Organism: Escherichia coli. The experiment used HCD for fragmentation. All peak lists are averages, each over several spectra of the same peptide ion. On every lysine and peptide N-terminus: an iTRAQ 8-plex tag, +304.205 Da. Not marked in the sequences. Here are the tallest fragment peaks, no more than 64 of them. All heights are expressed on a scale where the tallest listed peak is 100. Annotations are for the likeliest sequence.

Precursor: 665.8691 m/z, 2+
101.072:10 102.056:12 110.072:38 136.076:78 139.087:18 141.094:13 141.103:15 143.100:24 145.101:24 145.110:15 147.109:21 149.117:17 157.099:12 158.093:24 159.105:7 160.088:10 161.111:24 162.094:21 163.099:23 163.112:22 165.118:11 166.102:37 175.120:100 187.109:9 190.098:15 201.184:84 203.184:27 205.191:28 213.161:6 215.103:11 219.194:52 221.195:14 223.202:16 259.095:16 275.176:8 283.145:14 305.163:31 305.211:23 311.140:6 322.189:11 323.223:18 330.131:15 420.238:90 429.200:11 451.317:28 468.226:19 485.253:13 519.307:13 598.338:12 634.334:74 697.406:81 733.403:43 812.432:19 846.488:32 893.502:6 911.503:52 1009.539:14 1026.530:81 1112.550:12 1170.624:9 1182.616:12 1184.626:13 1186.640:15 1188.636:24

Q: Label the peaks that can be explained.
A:
175.120,y1 +R
322.189,y2 +F
485.253,y3 +Y
598.338,y4 +L
697.406,y5 +V
812.432,y6 +D
911.503,y7 +V
420.238,b1 +D
519.307,b2 +V
634.334,b3 +D
733.403,b4 +V
846.488,b5 +L
1009.539,b6 +Y
158.093,y1-NH3
305.163,y2-NH3
468.226,y3-NH3
893.502,y7-H2O
187.109,int(VD-CO)
213.161,int(VL)
215.103,int(VD)
283.145,int(YF-CO)
311.140,int(YF)
136.076,Imm-Y
305.211,intact tag

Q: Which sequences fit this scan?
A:
* DVDVLYFR [99%]